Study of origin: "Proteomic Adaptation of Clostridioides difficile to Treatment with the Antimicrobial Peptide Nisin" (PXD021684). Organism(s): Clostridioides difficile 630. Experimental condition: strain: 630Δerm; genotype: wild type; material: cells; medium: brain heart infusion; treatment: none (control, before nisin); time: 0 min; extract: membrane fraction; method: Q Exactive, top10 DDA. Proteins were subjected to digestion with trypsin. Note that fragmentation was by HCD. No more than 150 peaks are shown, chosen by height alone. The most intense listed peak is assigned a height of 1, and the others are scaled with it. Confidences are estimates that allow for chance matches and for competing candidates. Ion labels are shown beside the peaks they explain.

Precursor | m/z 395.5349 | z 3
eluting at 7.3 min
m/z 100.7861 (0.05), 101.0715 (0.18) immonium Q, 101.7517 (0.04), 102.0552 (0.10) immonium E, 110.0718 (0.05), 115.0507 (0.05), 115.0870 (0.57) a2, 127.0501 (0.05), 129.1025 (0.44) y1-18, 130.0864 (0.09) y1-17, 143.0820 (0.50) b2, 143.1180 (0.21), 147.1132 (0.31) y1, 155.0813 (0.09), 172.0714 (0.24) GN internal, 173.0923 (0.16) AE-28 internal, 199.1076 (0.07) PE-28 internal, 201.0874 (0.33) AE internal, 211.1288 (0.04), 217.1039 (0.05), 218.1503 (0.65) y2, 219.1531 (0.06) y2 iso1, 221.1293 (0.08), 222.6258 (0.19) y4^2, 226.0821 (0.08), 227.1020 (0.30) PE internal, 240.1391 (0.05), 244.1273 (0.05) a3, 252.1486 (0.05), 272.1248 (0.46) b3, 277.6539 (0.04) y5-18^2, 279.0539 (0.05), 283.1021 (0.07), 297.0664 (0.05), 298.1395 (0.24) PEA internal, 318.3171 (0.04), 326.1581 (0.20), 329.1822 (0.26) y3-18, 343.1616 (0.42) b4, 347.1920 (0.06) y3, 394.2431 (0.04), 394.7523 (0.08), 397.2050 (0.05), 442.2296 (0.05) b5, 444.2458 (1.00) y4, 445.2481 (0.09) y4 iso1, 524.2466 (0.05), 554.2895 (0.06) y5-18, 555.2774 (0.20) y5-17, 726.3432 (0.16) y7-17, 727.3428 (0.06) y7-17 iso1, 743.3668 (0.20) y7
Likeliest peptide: AAEAVGNQPEAK (prob. 99%)
Elemental formula: C49H81N15O19 | Calculated monoisotopic mass: 1183.5833 Da | Mass error: -0.4 ppm | Share of listed intensity explained: 83% | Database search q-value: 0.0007 | From protein: ATP synthase subunit c (atpE, Q180X0) | Residues: 35-46 | Taxon: Clostridioides difficile | Neutral mass: 1183.583 Da | Order not fixed by the main ion series: G6-Q8